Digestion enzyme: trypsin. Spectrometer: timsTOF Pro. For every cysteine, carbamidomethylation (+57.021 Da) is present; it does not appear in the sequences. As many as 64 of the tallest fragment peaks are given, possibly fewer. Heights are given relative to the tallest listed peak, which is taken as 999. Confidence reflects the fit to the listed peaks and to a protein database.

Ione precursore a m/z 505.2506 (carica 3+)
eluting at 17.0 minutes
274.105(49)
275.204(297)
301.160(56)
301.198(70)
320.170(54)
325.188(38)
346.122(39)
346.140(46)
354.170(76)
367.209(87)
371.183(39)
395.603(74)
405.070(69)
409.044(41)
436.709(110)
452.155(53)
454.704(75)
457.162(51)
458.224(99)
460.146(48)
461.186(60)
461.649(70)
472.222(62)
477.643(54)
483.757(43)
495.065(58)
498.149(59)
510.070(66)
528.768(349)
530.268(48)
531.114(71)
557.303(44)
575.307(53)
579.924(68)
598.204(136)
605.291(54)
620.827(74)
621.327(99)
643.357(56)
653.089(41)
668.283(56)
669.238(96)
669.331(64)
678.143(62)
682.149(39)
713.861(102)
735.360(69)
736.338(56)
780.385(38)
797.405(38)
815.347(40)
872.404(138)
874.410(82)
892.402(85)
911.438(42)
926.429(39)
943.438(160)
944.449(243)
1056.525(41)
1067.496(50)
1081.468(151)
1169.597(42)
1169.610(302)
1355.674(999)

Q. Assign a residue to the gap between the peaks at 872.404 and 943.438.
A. The two peaks differ by 71.034; this matches alanine (A), residue mass 71.037.

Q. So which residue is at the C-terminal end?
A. K = lysine.

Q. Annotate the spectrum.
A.
- y2, 275.20
- y5, 575.31
- y7, 872.40
- y7^2, 436.71
- y8, 943.44
- y8^2, 472.22
- y9, 1056.53
- y9^2, 528.77
- y10, 1169.61
- y11^2, 620.83
- y12, 1355.67
- y13^2, 713.86
- b3, 274.11
- b5, 458.22
- y5-18, 557.30
- y8-17, 926.43
- y12-18^2, 669.33
- y11^2+i, 621.33

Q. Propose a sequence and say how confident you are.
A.
1) SADALIAHCGQDKK (firm)

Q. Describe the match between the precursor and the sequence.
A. Computed m/z 505.2524, giving -3.6 ppm error.

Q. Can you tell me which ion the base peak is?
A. For m/z 1355.674, the assignment is y12: the last 12 residues (DALIAHCGQDKK), charge 1+.

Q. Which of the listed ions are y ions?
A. y2, y5, y7, y8, y9, y10, y11, y12 and y13.